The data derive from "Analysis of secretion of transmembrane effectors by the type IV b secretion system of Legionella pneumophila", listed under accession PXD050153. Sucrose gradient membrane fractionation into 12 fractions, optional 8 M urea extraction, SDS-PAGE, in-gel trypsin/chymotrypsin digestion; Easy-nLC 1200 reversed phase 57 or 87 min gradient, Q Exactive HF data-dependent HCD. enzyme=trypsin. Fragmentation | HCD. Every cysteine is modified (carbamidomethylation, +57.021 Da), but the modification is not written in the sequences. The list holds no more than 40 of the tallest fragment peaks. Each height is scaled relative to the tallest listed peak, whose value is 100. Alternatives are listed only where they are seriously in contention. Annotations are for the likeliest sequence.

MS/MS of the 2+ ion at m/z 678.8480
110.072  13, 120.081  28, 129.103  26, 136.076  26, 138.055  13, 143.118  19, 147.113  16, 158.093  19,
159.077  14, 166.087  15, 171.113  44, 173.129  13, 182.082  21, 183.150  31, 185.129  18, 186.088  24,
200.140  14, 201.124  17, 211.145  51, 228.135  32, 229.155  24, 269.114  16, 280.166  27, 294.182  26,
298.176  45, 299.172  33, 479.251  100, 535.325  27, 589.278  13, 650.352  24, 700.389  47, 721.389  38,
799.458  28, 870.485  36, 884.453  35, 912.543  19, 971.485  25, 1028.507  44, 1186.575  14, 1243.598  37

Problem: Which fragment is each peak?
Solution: 147.113 y1; 294.182 y2; 535.325 y4; 650.352 y5; 721.389 y6; 884.453 y7; 971.485 y8; 1028.507 y9; 1186.575 y11; 1243.598 y12; 171.113 b2; 228.135 b3; 129.103 y1-18; 143.118 a2; 200.140 a3; 159.077 internal GT; 120.081 imm. F; 136.076 imm. Y

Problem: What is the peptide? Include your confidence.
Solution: IGGTGSYADLQFK [0.99]

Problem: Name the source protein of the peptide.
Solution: Outer membrane protein (JBK99_12835, A0A378KCP8), residues 45 to 57 (shared; other genes: 1).

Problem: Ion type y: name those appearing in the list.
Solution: y1, y2, y4, y5, y6, y7, y8, y9, y11 and y12.

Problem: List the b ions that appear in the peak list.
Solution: b2 and b3.